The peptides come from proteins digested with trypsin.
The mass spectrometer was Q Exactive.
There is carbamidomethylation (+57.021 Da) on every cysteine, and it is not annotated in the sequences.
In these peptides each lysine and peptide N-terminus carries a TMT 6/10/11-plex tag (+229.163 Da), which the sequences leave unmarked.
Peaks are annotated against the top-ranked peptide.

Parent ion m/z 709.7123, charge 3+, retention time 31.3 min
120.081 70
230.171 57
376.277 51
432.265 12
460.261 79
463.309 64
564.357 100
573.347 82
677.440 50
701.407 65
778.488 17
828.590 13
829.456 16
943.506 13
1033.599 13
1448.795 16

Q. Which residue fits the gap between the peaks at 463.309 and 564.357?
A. Observed 101.048, residue mass 101.048, matched to threonine (T).

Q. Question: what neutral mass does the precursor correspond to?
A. (m/z − 1.00728) × 3 = 2126.115 Da.

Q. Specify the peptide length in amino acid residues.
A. A total of 15 residues.

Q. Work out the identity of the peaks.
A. 120.08 = immonium F, 230.17 = tag ion, 376.28 = y1, 432.27 = a2, 460.26 = b2, 463.31 = y2, 564.36 = y3, 573.35 = b3, 677.44 = y4, 701.41 = b4, 778.49 = y5, 829.46 = b5, 943.51 = b6

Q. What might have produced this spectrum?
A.
- TEIQQNGSDFTITSK - 0.99

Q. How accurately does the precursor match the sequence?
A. m/z calculated: 709.7160. Resulting error: -5.2 ppm.

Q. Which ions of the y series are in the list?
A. y1, y2, y3, y4 and y5.

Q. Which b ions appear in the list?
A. b2, b3, b4, b5 and b6.